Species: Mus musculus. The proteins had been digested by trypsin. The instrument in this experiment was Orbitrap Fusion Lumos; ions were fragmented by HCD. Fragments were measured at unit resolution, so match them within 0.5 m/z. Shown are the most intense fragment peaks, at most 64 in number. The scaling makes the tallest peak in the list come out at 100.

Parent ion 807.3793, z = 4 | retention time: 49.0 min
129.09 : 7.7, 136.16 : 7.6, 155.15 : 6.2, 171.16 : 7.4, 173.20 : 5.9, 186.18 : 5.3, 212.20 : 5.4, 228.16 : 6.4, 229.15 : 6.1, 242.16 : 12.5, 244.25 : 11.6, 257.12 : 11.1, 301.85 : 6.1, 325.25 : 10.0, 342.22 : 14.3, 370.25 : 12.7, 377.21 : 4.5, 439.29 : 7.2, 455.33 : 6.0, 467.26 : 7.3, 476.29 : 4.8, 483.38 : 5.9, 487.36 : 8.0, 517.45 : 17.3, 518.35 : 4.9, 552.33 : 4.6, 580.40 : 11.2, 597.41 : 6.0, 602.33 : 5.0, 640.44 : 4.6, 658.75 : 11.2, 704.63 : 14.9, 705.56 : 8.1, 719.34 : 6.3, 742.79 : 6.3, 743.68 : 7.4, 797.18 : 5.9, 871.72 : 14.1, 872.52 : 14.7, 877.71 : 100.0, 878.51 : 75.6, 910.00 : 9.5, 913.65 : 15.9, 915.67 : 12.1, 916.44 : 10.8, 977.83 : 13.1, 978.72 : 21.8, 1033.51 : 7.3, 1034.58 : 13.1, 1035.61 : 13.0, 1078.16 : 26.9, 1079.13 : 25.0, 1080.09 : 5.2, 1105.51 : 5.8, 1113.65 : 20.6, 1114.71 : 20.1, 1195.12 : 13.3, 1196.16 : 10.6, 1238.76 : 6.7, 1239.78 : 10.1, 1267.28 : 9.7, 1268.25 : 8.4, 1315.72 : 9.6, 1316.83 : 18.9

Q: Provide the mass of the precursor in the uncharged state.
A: In daltons, 3225.488, from (m/z − 1.00728) × 4.

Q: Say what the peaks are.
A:
Imm-Y 136.16
b2 171.16
b3 242.16
y4++ 244.25
y2-NH3 257.12
y5++ 301.85
a5 342.22
b5 370.25
a6 455.33
b6 483.38
y4 487.36
y10++ 517.45
b7-NH3 or b13++ 580.40
b7 597.41
y5 602.33
y12++ 640.44
y13++ 704.63
y20+++ 719.34
y21+++ 742.79
y22+++ 797.18
y25+++ 877.71
y17++ 913.65
y26+++ 915.67
y18++ 977.83
y10 1033.51
y19++ 1034.58
y20++ 1078.16
y21++ 1113.65
y22++ 1195.12
y23++ 1238.76
y24++ 1267.28
y25++ 1315.72

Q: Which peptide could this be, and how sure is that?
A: LGAGALNPGSYASLEDTSDKMDGTASDDGRVR
Est. probability: 0.99

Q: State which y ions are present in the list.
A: y4, y5, y10, y12, y13, y17, y18, y19, y20, y21, y22, y23, y24, y25 and y26.

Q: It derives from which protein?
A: CLIP-associating protein 2 (Clasp2, Q8BRT1), residues 401 to 432.

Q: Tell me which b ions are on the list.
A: b2, b3, b5, b6 and b7.